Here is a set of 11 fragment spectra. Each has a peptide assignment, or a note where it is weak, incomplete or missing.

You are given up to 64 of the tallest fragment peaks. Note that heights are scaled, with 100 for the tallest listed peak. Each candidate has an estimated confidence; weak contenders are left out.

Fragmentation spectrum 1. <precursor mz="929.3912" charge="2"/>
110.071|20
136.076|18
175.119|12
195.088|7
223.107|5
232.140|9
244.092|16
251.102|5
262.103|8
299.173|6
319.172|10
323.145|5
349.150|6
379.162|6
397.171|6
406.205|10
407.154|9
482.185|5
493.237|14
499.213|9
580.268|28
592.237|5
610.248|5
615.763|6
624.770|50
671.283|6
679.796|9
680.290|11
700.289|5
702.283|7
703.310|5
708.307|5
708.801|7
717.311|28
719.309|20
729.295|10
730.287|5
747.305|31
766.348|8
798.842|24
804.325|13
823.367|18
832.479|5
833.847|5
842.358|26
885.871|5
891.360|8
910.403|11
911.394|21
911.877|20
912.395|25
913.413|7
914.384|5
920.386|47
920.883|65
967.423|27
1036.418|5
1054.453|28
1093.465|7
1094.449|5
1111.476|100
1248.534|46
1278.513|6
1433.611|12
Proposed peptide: SSSYGQHGSGSGWSSSSGR, 99%
Precursor mass error: +0.3 ppm; Protein match: Hornerin (HRNR, Q86YZ3); Precursor neutral mass: 1856.768 Da; Cleavage: one end was not made by the enzyme
Labelled peaks:
- y12, 1111.476
- precursor-NH3²⁺, 920.883
- y13²⁺, 624.770
- precursor-H2O²⁺, 920.386
- y13, 1248.534
- b7, 747.305
- y15²⁺, 717.311
- y6, 580.268
- y11, 1054.453
- y10, 967.423
- y17²⁺, 842.358
- y16²⁺, 798.842
- a7, 719.309
- immonium H, 110.071
- immonium Y, 136.076
- y8, 823.367
- b3-H2O, 244.092
- y5, 493.237
- b8, 804.325
- y15, 1433.611
- y1, 175.119
- y9, 910.403
- y14-NH3²⁺, 680.290
- b7-H2O, 729.295
- y4, 406.205
- y3, 319.172
- y14-H2O²⁺, 679.796
- b4-H2O, 407.154
- y2, 232.140
- b9, 891.360
- b3, 262.103
- y7, 766.348
- y12-H2O, 1093.465
- y15-NH3²⁺, 708.801
- internal HG, 195.088
- y13-H2O²⁺, 615.763
- b13, 1278.513
- internal YGQ, 349.150
- y18²⁺, 885.871
- b6-H2O, 592.237
- y12-NH3, 1094.449
- b6, 610.248
- b5, 482.185
- y17-NH3²⁺, 833.847
- internal SY, 251.102
- internal SY-CO, 223.107
- y15-H2O²⁺, 708.307
- internal GQH, 323.145

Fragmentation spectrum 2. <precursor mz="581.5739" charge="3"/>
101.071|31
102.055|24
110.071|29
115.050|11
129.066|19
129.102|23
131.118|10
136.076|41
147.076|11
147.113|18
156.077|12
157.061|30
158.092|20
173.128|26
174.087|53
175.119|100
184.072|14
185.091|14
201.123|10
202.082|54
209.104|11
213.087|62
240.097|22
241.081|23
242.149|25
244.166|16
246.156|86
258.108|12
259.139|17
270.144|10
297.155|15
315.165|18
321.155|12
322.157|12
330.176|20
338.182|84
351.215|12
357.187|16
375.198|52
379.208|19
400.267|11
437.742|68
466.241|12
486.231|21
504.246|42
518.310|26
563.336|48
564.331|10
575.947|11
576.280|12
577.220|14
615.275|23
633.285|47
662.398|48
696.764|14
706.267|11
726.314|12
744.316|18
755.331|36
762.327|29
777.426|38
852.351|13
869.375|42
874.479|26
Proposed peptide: NSLQEQQEEEEEAR and an aluminium ion in place of three protons (+23.958 Da), position not fixed by the fragments, 90%
Protein match: Myosin-10 (MYH10, P35580); Protein positions: 1346-1359; Precursor neutral mass: 1741.700 Da
Labelled peaks:
- y1, 175.119
- y2, 246.156
- b2, 202.082
- a2, 174.087
- y3, 375.198
- y5, 633.285
- y4, 504.246
- immonium Q, 101.071
- y6, 762.327
- immonium E, 102.055
- y5-H2O, 615.275
- y4-H2O, 486.231
- y1-NH3, 158.092
- y6-H2O, 744.316
- b3, 315.165
- y3-H2O, 357.187
- b3-H2O, 297.155
- b2-H2O, 184.072
- b7, 852.351
- b6-H2O, 706.267

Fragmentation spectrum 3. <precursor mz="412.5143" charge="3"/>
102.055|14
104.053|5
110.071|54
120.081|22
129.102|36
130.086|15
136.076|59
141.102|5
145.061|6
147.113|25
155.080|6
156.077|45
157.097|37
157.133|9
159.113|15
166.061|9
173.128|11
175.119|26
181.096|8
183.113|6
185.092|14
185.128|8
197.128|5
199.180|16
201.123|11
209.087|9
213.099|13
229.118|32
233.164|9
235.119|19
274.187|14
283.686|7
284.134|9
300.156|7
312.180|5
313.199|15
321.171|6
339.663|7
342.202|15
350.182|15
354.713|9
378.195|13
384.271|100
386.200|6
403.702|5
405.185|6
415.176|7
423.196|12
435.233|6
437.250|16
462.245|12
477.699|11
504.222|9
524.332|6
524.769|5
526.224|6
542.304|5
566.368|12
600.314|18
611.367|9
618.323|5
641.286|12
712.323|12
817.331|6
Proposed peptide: SPPHC(cam)ELMAGH, 95%
Precursor mass error: -1.0 ppm; Protein match: Calcium homeostasis endoplasmic reticulum protein (CHERP, Q8IWX8); Protein positions: 186-196; Precursor neutral mass: 1234.521 Da; Cleavage: one end was not made by the enzyme
Labelled peaks:
- immonium H, 110.071
- y1, 156.077
- a2, 157.097
- immonium E, 102.055
- b2, 185.092
- y2, 213.099
- y8²⁺, 477.699
- y3, 284.134
- y4, 415.176
- y9²⁺, 526.224
- y7, 817.331
- immonium M, 104.053

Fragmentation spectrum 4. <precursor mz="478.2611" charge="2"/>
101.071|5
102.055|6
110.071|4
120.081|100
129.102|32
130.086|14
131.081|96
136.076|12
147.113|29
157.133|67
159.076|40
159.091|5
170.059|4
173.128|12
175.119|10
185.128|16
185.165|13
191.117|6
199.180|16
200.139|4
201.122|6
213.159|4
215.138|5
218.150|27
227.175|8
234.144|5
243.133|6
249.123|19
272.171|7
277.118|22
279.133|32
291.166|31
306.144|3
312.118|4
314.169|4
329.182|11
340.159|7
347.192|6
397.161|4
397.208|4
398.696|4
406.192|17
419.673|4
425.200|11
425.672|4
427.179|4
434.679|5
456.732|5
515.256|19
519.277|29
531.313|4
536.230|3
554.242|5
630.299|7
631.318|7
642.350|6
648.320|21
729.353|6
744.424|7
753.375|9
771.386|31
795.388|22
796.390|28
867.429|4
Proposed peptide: ALEE(-h2o)ALEAK, 85%
Precursor mass error: +5.7 ppm; Precursor neutral mass: 954.508 Da
Labelled peaks:
- a2, 157.133
- y1-H2O, 129.102
- y7, 771.386
- y1, 147.113
- y2, 218.150
- b2, 185.128
- y1-NH3, 130.086
- y3-H2O, 329.182
- b4, 425.200
- y7-H2O, 753.375
- y6, 642.350
- immonium E, 102.055
- y3, 347.192
- y2-NH3, 201.122
- b3, 314.169
- internal EE(-h2o)A, 312.118
- a4, 397.208
- y2-H2O, 200.139
- y5, 531.313

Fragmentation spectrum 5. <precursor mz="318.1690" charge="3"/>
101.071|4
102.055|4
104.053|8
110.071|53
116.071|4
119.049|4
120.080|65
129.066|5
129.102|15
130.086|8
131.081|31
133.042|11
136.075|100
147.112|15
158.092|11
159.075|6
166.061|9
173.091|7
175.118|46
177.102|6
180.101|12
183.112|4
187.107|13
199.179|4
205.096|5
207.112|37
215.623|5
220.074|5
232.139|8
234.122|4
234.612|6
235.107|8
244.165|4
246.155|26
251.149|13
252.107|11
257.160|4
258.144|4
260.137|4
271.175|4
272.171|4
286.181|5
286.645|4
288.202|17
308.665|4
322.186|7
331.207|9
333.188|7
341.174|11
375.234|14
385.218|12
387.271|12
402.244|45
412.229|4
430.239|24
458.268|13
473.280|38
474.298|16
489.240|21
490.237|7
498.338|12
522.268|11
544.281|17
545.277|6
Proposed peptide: SAIHNPTGR, 99%
Precursor mass error: -3.6 ppm; Protein match: Protein arginine N-methyltransferase 5 (PRMT5, O14744); Protein positions: 623-631; Precursor neutral mass: 951.485 Da; Cleavage: one end was not made by the enzyme
Labelled peaks:
- immonium H, 110.071
- y1, 175.118
- y4-NH3²⁺, 207.112
- a2, 131.081
- y4, 430.239
- y5, 544.281
- y6²⁺, 341.174
- y1-NH3, 158.092
- y2, 232.139
- y3, 333.188
- internal AIH, 322.186
- b2, 159.075
- y4²⁺, 215.623
- a3, 244.165
- y4-H2O, 412.229

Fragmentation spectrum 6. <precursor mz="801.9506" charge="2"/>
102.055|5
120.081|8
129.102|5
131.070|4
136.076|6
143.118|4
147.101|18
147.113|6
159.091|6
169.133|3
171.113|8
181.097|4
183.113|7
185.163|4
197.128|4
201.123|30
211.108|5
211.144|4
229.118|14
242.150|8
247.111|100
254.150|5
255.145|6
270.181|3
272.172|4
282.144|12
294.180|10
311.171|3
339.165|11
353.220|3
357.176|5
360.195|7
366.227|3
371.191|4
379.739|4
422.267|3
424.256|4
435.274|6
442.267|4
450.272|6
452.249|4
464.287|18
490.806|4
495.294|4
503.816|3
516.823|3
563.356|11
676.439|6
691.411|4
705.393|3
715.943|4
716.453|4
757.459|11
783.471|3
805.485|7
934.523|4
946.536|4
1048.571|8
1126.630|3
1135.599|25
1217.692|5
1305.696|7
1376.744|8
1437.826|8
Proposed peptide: VAAPVGPVGPTPTVLPM, 90%
Precursor mass error: +1.0 ppm; Protein match: Splicing factor 3B subunit 2 (SF3B2, Q13435); Protein positions: 223-239; Precursor neutral mass: 1601.887 Da; Cleavage: one end was not made by the enzyme
Labelled peaks:
- y2, 247.111
- b3, 242.150
- b2, 171.113
- y3, 360.195
- internal PVGPV, 450.272
- internal PVG, 254.150
- a2, 143.118
- b6, 495.294
- b8, 691.411
- internal PVGPT, 452.249
- b11, 946.536
- internal GPVG, 311.171
- b13-H2O, 1126.630
- internal VGPV, 353.220

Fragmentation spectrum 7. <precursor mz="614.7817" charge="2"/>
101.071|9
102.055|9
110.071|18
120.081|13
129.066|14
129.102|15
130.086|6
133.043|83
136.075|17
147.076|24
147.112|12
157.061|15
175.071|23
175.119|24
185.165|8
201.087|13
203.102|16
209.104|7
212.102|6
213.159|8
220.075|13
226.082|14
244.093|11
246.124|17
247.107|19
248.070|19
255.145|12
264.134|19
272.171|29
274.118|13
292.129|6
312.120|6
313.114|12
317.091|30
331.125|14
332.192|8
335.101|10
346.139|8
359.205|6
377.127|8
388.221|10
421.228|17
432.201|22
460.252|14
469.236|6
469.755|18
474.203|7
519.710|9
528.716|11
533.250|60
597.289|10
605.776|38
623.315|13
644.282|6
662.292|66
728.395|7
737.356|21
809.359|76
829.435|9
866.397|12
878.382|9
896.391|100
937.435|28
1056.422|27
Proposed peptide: QYAENYTRPS, 98%
Precursor mass error: -2.6 ppm; Protein match: Leucine-rich repeat flightless-interacting protein 2 (LRRFIP2, Q9Y608); Protein positions: 299-308; Precursor neutral mass: 1227.549 Da; Cleavage: one end was not made by the enzyme
Labelled peaks:
- precursor-H2O²⁺, 605.776
- y8, 937.435
- y6, 737.356
- a2, 264.134
- immonium Y, 136.075
- y2, 203.102
- y4, 460.252
- b2-H2O, 274.118
- y5, 623.315
- y7, 866.397
- immonium E, 102.055
- a1, 101.071
- b3-NH3, 346.139
- b2, 292.129
- y3, 359.205

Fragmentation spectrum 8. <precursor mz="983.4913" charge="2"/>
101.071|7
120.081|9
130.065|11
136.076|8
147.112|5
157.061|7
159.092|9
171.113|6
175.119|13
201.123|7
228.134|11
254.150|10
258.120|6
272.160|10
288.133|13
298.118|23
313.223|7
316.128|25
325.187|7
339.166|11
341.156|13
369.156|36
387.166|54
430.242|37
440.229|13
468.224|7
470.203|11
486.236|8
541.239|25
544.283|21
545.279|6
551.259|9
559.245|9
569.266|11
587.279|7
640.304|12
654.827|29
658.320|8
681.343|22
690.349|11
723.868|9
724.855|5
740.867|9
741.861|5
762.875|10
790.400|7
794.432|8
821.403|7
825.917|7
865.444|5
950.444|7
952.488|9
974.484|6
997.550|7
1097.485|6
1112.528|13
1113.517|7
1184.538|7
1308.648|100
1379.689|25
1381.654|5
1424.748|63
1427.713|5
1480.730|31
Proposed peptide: EWAVTAPVC(cam)SAIHNPTGR, 90%
Precursor mass error: +7.8 ppm; Protein match: Protein arginine N-methyltransferase 5 (PRMT5, O14744); Protein positions: 614-631; Precursor neutral mass: 1964.968 Da; Cleavage: one end was not made by the enzyme
Labelled peaks:
- y12, 1308.648
- b3, 387.166
- y4, 430.242
- b3-H2O, 369.156
- y14, 1480.730
- y12²⁺, 654.827
- b2, 316.128
- y13, 1379.689
- b2-H2O, 298.118
- y6, 681.343
- y5, 544.283
- y1, 175.119
- a2, 288.133
- y10, 1112.528
- b6-H2O, 640.304
- y13²⁺, 690.349
- b5-H2O, 569.266
- internal AVT-H2O, 254.150
- internal AVT, 272.160
- y14²⁺, 740.867
- y9, 952.488
- immonium W, 159.092
- b4, 486.236
- b6, 658.320
- y7, 794.432
- y15²⁺, 790.400
- internal VT, 201.123
- b5, 587.279
- y16²⁺, 825.917
- b4-H2O, 468.224
- precursor-H2O²⁺, 974.484
- internal AV, 171.113

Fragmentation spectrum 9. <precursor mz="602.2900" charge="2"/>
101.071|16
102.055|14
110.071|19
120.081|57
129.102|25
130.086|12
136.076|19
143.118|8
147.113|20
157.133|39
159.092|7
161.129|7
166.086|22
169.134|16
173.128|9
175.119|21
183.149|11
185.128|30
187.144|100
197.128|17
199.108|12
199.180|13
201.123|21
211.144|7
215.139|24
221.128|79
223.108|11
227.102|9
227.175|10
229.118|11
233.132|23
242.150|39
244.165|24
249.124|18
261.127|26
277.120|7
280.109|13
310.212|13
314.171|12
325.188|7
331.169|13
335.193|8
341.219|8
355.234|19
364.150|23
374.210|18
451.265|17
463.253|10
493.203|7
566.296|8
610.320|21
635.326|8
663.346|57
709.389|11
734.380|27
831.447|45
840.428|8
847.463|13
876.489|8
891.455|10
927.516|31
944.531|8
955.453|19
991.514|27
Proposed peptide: TFDMVFGASTK, 98%
Precursor mass error: +1.1 ppm; Protein match: Kinesin-like protein KIF11 (KIF11, P52732); Protein positions: 67-77; Precursor neutral mass: 1202.565 Da; Cleavage: one end was not made by the enzyme
Labelled peaks:
- a2, 221.128
- immonium F, 120.081
- y1-H2O, 129.102
- b3, 364.150
- y6, 610.320
- y1, 147.113
- y9, 955.453
- b2, 249.124
- y1-NH3, 130.086
- y7, 709.389
- y5, 463.253
- y3, 335.193
- y8, 840.428

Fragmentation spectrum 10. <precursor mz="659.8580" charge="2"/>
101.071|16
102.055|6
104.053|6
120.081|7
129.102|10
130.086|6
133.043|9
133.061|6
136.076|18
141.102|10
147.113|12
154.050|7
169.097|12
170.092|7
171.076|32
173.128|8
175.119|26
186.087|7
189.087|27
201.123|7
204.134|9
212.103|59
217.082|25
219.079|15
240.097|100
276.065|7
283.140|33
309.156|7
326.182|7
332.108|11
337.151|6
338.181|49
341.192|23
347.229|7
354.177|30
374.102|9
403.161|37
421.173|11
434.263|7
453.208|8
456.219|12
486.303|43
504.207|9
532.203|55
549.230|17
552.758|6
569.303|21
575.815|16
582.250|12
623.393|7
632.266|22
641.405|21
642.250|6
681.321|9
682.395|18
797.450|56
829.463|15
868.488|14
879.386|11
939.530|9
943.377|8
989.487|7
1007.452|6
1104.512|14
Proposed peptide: PAPNAAPVDPTLR, 99%
Precursor mass error: -2.0 ppm; Protein match: Parafibromin (CDC73, Q6P1J9); Protein positions: 269-281; Precursor neutral mass: 1317.701 Da
Labelled peaks:
- y7, 797.450
- y4, 486.303
- y1, 175.119
- y6-H2O, 682.395
- y11²⁺, 575.815
- y8, 868.488
- b2, 169.097
- a2, 141.102
- y9, 939.530

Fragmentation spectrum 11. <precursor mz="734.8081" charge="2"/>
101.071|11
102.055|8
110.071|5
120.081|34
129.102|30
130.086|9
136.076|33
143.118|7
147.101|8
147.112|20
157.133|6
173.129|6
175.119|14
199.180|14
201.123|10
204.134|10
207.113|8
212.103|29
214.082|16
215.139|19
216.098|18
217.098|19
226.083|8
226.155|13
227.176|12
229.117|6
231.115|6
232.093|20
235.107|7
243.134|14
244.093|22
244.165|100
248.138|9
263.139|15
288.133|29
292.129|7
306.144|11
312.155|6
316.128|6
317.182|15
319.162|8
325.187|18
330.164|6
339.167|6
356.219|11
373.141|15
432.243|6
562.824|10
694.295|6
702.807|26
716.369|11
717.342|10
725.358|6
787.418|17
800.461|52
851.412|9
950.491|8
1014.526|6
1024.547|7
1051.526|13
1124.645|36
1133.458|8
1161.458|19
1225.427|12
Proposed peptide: NEEYFM(ox)FPEPK with a sodium ion in place of a proton (+21.982 Da) (unlocalised), 40%
Precursor neutral mass: 1467.602 Da
Labelled peaks:
- y2, 244.165
- immonium F, 120.081
- immonium Y, 136.076
- y1-H2O, 129.102
- precursor-CH4SO²⁺, 702.807
- b2, 244.093
- y1, 147.112
- a2, 216.098
- y2-H2O, 226.155
- y1-NH3, 130.086
- b2-H2O, 226.083
- immonium E, 102.055

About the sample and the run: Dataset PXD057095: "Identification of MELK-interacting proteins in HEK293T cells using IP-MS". Source species: Homo sapiens. Conditions of this sample: strain: HEK293T; material: cell lysate; extract: anti-FLAG immunoprecipitate, 3×FLAG peptide eluate; time: 48 h after transfection. Enzyme: trypsin. Spectra were acquired by HCD fragmentation; the instrument was Q Exactive HF.